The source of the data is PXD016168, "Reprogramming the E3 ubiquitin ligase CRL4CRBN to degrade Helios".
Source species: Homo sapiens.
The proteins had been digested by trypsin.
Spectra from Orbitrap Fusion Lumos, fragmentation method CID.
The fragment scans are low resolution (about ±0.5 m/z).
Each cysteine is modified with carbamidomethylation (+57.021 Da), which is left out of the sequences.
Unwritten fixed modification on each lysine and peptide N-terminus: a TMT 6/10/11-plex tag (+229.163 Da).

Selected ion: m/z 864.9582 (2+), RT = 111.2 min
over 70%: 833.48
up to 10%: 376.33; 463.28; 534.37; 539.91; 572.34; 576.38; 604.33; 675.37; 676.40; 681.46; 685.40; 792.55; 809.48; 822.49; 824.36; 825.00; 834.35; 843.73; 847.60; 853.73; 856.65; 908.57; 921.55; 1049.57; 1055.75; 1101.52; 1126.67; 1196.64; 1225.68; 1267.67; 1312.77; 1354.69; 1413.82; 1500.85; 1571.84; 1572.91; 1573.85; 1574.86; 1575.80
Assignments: 376.33 -> y1 +K | 572.34 -> b3 +NVE | 685.40 -> b4-H2O | 833.48 -> b5-NH3 | 675.37 -> a4 | 822.49 -> a5 | 1196.64 -> a8 | 834.35 -> b5-NH3 M+1
Likeliest peptide: NVEMFM(ox)NIEK (uncertain) / NVEM(ox)FMNIEK (outside chance)
Neutral mass: 1727.902 Da